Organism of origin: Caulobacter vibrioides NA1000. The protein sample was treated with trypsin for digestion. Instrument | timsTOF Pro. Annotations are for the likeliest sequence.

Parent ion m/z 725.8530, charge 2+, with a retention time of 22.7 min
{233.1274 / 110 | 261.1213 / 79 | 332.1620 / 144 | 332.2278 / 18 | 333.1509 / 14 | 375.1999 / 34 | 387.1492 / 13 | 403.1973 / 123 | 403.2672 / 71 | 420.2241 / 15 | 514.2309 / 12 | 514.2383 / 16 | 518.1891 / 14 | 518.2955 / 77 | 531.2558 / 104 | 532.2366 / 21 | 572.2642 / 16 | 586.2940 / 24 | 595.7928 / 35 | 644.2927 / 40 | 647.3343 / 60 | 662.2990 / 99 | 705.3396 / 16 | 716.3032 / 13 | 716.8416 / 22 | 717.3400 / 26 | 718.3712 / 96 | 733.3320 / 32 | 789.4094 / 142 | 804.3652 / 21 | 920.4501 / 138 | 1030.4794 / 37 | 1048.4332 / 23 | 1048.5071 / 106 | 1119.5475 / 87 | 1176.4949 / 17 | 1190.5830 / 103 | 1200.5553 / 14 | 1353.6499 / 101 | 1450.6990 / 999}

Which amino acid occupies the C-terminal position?
That is lysine (K).

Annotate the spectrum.
233.1274 -> a2; 261.1213 -> b2; 332.1620 -> b3; 332.2278 -> y3; 375.1999 -> a4; 387.1492 -> internal AAED; 403.1973 -> b4; 403.2672 -> y4; 514.2309 -> b5-NH3; 518.2955 -> y5; 531.2558 -> b5; 595.7928 -> y12++; 644.2927 -> b6-H2O; 647.3343 -> y6; 662.2990 -> b6; 705.3396 -> a7; 716.3032 -> b7-NH3; 716.8416 -> prec-H2O++; 717.3400 -> prec-NH3++; 718.3712 -> y7; 733.3320 -> b7; 789.4094 -> y8; 804.3652 -> b8; 920.4501 -> y9; 1048.4332 -> b10; 1048.5071 -> y10; 1119.5475 -> y11; 1176.4949 -> b12; 1190.5830 -> y12; 1353.6499 -> y13; 1450.6990 -> prec

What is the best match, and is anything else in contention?
PYAAQMAAEDAGKK
Confidence: 99%

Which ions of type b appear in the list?
b2, b3, b4, b5, b6, b7, b8, b10 and b12.